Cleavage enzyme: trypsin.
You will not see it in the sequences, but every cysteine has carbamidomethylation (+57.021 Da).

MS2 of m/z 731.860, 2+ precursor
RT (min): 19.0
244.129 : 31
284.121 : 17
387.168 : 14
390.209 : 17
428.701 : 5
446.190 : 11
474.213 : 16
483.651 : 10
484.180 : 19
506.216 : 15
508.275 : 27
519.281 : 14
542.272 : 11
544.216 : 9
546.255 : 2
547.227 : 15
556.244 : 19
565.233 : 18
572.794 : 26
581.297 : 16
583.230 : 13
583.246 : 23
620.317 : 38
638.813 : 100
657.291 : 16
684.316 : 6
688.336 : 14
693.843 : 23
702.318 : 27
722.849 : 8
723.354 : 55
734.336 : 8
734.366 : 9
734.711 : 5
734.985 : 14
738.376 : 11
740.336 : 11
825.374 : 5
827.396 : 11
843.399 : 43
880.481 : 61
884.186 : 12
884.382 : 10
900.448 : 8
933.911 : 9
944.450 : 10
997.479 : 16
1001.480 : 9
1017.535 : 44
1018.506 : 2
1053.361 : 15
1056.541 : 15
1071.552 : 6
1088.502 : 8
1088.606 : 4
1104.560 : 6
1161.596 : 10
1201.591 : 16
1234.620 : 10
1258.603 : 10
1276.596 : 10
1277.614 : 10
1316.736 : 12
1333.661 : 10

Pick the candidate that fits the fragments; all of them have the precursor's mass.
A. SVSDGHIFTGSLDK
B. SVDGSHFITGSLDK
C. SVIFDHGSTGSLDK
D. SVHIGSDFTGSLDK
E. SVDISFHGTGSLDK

Which one? B, SVDGSHFITGSLDK.

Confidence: secure
Assignments: 519.281 is y5, 620.317 is y6, 880.481 is y8, 1017.535 is y9, 1104.560 is y10, 1161.596 is y11, 581.297 is y11(2+), 1276.596 is y12, 638.813 is y12(2+), 688.336 is y13(2+), 446.190 is b5, 583.246 is b6, 843.399 is b8, 944.450 is b9, 1001.480 is b10, 1088.502 is b11, 1201.591 is b12, 244.129 is y2-18, 572.794 is y11-17(2+), 1258.603 is y12-18, 284.121 is b3-18, 565.233 is b6-18, 825.374 is b8-18, 722.849 is parent-18(2+), 723.354 is parent-17(2+)